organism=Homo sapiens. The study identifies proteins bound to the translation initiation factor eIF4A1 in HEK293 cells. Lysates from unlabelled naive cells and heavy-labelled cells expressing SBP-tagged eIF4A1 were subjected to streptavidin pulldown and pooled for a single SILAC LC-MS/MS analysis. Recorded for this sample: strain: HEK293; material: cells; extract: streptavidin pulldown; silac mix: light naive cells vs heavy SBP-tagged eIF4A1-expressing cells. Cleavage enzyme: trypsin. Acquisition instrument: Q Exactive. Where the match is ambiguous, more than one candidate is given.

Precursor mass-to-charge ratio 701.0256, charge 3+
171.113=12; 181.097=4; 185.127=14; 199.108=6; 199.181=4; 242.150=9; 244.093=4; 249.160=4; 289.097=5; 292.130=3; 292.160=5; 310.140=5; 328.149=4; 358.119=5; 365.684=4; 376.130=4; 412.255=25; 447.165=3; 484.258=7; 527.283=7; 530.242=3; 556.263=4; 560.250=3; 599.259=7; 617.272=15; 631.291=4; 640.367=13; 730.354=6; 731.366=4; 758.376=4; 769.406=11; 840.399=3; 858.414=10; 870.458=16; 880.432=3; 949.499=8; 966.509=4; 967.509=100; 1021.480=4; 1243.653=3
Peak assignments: 185.127 y1 +R[Label:13C(6)15N(4)]; 412.255 y3 +QV; 527.283 y4 +D; 640.367 y5 +L; 769.406 y6 +E; 870.458 y7 +T; 967.509 y8 +P; 484.258 y8(2+); 1243.653 y10 +YI; 171.113 b2 +VA; 242.150 b3 +A; 617.272 b7; 730.354 b8 +I; 858.414 b9 +Q; 1021.480 b10 +Y; 949.499 y8-H2O; 599.259 b7-H2O; 840.399 b9-H2O; 181.097 PT-H2O internal; 199.108 PT internal; 244.093 DQ internal; 289.097 C[Carbamidomethyl]GA internal; 292.130 QY internal; 310.140 PTE-H2O internal; 328.149 PTE internal; 376.130 ASC[Carbamidomethyl]G internal; 556.263 PTELD internal
Match: VAASC[Carbamidomethyl]GAIQYIPTELDQVR[Label:13C(6)15N(4)]
Match confidence: 0.99
Mods: carbamidomethylation on C5 and a heavy SILAC label on R19; Precursor mass error: +0.0 ppm; Cleavages seen: 13 of 18; Source protein: Eukaryotic translation initiation factor 3 subunit M (EIF3M, Q7L2H7); Residues: 130-148; Organism: Homo sapiens; Observed mass: 2100.055 Da; Stretches of unproven order: V1-A2, S4-A7, Q17-V18